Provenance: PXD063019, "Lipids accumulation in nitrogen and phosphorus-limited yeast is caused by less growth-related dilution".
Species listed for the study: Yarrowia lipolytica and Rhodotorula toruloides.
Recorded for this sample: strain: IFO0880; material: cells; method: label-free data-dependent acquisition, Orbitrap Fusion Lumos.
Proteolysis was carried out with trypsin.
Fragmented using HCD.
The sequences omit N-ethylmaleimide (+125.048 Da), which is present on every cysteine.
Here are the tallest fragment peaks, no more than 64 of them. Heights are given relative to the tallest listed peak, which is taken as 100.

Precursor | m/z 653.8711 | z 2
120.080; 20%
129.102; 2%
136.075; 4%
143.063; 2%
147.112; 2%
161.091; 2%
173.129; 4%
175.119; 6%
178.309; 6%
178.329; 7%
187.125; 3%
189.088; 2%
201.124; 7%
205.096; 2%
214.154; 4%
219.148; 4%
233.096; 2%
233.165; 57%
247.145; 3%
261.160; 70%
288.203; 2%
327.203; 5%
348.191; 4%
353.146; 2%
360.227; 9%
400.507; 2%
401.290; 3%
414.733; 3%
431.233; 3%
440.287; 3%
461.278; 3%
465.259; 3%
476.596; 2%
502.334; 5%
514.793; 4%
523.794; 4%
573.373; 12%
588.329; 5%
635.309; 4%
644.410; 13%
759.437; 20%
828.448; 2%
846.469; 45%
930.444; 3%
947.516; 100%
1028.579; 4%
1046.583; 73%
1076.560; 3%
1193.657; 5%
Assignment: LFVTSDAATIIR 99%
PTMs: none
Chemical formula: C59H99N15O18
Mass error: -1.2 ppm
Explained intensity: 89%
Backbone bonds with an ion: 11 of 11
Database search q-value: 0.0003
Order not fixed by the main ion series: none
Fragment ions: 120.080 (Imm-F), 161.091 (internal TS-CO), 173.129 (internal VT-CO), 175.119 (y1), 189.088 (internal TS), 201.124 (internal VT), 219.148 (internal FV-CO), 233.165 (a2), 247.145 (internal FV), 261.160 (b2), 288.203 (y2), 348.191 (internal FVT), 360.227 (b3), 401.290 (y3), 414.733 (y8-H2O(2+)), 461.278 (b4), 465.259 (y9-H2O(2+)), 502.334 (y4), 514.793 (y10-H2O(2+)), 523.794 (y10(2+)), 573.373 (y5), 588.329 (y11-H2O(2+)), 644.410 (y6), 759.437 (y7), 828.448 (y8-H2O), 846.469 (y8), 947.516 (y9), 1028.579 (y10-H2O), 1046.583 (y10), 1193.657 (y11)